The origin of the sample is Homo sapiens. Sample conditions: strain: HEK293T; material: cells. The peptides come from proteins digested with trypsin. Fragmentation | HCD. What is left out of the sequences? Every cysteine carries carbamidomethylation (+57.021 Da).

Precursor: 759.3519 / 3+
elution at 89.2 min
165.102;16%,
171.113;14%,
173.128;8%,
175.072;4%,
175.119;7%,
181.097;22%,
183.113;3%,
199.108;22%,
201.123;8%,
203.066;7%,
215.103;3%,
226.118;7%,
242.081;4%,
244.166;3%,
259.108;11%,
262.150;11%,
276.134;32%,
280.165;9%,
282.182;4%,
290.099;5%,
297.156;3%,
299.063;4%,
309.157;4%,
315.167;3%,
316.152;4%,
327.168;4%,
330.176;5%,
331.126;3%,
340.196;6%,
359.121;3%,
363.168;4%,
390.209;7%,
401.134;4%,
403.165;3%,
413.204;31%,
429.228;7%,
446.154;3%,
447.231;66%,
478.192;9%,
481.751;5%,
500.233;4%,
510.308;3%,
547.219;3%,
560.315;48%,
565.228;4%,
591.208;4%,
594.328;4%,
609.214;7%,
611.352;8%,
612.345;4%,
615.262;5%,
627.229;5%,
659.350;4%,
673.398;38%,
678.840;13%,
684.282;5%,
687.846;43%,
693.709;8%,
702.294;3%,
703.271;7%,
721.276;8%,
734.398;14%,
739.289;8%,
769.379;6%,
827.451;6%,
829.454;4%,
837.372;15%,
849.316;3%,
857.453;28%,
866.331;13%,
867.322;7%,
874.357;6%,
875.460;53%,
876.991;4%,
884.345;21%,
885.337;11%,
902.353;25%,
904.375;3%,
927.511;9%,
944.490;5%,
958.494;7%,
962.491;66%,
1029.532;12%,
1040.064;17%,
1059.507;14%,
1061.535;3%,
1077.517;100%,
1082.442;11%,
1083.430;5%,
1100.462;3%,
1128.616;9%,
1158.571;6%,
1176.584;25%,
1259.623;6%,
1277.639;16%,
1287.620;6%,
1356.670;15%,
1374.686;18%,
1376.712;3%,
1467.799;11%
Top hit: FQSDSSSYPTVDSN(deam)SLLGQSR, secure
Modified residues: deamidation on N14
Molecular formula: C95H146N26O39
Theoretical neutral mass: 2275.0240 Da
Mass error: +4.3 ppm
Bond coverage: 17 of 20
Protein: Serine/arginine repetitive matrix protein 2 (SRRM2, Q9UQ35)
Precursor neutral mass: 2275.034 Da
Annotation: y10 (1077.517), y4 (447.231), y9 (962.491), y8 (875.460), y5 (560.315), y13++ (687.846), y6 (673.398), b2 (276.134), PTVD internal (413.204), y8-H2O (857.453), y11 (1176.584), b8 (902.353), PT-H2O internal (181.097), PT internal (199.108), b8-H2O (884.345), y13 (1374.686), y12 (1277.639), y13-H2O (1356.670), LG internal (171.113), y10-H2O (1059.507), y13-H2O++ (678.840), y2 (262.150), b10-H2O (1082.442), b2-NH3 (259.108), b4 (478.192), TV internal (201.123), b7 (739.289), b7-H2O (721.276), TV-CO internal (173.128), SD internal (203.066), y3 (390.209), y1 (175.119), y11-H2O (1158.571), y14++ (769.379), a8 (874.357), y12-H2O (1259.623), b10-NH3 (1083.430), PTVDSN(deam) internal (615.262), y9++ (481.751), SDS internal (290.099), b5 (565.228), b3 (363.168), PTVDS internal (500.233), TVD internal (316.152), SS internal (175.072), b10 (1100.462), TV-H2O internal (183.113), VD internal (215.103), b5-H2O (547.219), QSD internal (331.126)